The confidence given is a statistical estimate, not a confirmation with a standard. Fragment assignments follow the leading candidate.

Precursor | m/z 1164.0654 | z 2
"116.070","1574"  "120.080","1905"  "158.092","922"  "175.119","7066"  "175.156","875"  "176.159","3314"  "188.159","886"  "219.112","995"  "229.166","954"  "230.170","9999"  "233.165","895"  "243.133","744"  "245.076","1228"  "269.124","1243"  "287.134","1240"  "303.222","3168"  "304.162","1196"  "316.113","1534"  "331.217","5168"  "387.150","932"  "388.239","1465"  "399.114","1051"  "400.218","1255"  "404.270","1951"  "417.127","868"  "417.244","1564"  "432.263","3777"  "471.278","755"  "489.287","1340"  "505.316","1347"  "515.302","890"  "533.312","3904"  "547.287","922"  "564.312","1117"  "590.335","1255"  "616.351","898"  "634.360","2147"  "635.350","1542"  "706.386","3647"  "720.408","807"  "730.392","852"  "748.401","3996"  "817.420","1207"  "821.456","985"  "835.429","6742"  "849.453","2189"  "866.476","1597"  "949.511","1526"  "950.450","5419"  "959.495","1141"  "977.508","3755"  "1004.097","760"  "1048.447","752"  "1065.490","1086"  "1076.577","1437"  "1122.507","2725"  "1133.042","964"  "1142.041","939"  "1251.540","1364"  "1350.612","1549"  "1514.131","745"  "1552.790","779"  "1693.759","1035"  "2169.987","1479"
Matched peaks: 120.08 (immonium F), 158.09 (y1-NH3+), 175.12 (y1+), 219.11 (int AF), 230.17 (tag ion), 243.13 (int LE), 245.08 (int DE), 287.13 (y2-NH3+), 303.22 (a1+), 304.16 (y2+), 316.11 (int DEA), 331.22 (b1+), 387.15 (int DEAA), 400.22 (y3-NH3+), 404.27 (a2+), 417.13 (int EGDD), 417.24 (y3+), 432.26 (b2+), 505.32 (a3+), 515.30 (b3-H2O+), 533.31 (b3+), 547.29 (y4-NH3+), 564.31 (y4+), 616.35 (b4-H2O+), 634.36 (b4+), 635.35 (y5+), 706.39 (y6+), 720.41 (a5+), 730.39 (b5-H2O+), 748.40 (b5+), 817.42 (y7-H2O+), 821.46 (a6+), 835.43 (y7+), 849.45 (b6+), 949.51 (a7+), 950.45 (y8+), 959.50 (b7-H2O+), 977.51 (b7+), 1048.45 (y9-NH3+), 1065.49 (y9+), 1076.58 (b8+), 1122.51 (y10+), 1251.54 (y11+), 1350.61 (y12+), 1693.76 (y15+)
Assignment: (+229.16)-TTTTNTQVEGDDEAAFLER
Probability correct: 99%
Competing matches: n/a
Modified residues: a TMT 6/10/11-plex tag on the N-terminus | Molecular formula: C94[13C]4H156N25[15N]O39 | Mass error: +1.5 ppm | Measured neutral mass: 2326.116 Da | Stretches of unproven order: none

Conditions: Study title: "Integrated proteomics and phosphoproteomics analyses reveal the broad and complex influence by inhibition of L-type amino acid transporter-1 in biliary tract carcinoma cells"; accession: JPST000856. This one is from Homo sapiens. Recorded for this sample: strain: KKU-213; material: biliary tract cancer cells; extract: whole proteome. Cleavage enzyme: trypsin. The experiment used Q Exactive as its mass spectrometer.